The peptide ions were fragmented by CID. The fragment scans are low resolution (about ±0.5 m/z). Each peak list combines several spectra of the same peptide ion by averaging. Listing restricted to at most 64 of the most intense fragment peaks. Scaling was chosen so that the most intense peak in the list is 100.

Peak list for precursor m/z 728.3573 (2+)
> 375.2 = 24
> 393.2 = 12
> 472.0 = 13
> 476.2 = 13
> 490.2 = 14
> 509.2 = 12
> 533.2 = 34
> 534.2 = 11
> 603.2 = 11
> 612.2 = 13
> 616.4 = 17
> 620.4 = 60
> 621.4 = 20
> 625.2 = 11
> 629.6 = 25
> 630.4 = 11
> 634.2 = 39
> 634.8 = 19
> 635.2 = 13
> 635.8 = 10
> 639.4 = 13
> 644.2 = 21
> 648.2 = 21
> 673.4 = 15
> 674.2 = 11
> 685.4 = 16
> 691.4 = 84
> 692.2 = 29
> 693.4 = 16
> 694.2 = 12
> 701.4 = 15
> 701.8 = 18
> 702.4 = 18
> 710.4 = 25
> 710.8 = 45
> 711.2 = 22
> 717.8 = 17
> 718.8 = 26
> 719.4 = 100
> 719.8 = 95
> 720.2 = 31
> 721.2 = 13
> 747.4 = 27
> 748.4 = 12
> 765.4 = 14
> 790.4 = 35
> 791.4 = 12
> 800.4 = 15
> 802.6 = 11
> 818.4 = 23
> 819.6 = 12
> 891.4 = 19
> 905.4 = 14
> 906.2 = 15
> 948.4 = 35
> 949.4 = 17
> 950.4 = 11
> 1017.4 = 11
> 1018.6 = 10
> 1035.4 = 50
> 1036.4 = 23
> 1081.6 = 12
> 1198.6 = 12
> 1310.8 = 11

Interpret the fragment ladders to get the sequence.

A precursor at m/z 728.3573 with charge 2+ means a neutral mass of 1454.700 Da.

y ions in order from the C-terminus, measured from water plus a proton (19.018):
y(n) 375.2: +356.2 = a gap that this step does not resolve
y(n) 476.2: +101.0 = T
y(n) 533.2: +57.0 = G
y(n) 620.4: +87.2 = S
y(n) 691.4: +71.0 = A
y(n) 790.4: +99.0 = V
y(n) 891.4: +101.0 = T
y(n) 948.4: +57.0 = G
y(n) 1035.4: +87.0 = S
y(n) 1198.6: +163.2 = Y
Beyond the last y ion, up to the whole peptide (MH+): 257.1 = tentatively A + W, or E + K/Q, or R + T, order unknown

b series | from N-terminus | start H+ (1.007):
b(n) 765.4: +764.4 = a gap that this step does not resolve
b(n) 1081.6: +316.2 = a gap that this step does not resolve
The last b ion falls 356.1 short of MH+ minus water, which corresponds to a gap that this step does not resolve

What the steps support is <257.1>YSGTVASGT<356.2>; they leave the rest open.

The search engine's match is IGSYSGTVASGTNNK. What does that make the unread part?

257.1 Da is IGS, whose residues add up to 257.138.
356.2 Da is NNK, whose residues add up to 356.181.
Its calculated mass is 1454.700 Da, and the precursor gives 1454.700.

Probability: 99%
Explained peaks: 375.2 [y(3)], 476.2 [y(4)], 533.2 [y(5)], 620.4 [y(6)], 691.4 [y(7)], 790.4 [y(8)], 891.4 [y(9)], 948.4 [y(10)], 1035.4 [y(11)], 1198.6 [y(12)], 765.4 [b(8)], 1081.6 [b(12)], 603.2 [y(6)-NH3], 490.2 [b(5)-H2O], 648.2 [b(7)-H2O], 747.4 [b(8)-H2O], 818.4 [b(9)-H2O], 905.4 [b(10)-H2O], 393.2 [a(4)], 719.4 [prec-H2O^2+], 534.2 [y(5) isotope], 621.4 [y(6) isotope], 748.4 [b(8)-H2O isotope], 791.4 [y(8) isotope], 819.6 [b(9)-H2O isotope], 949.4 [y(10) isotope], 1036.4 [y(11) isotope]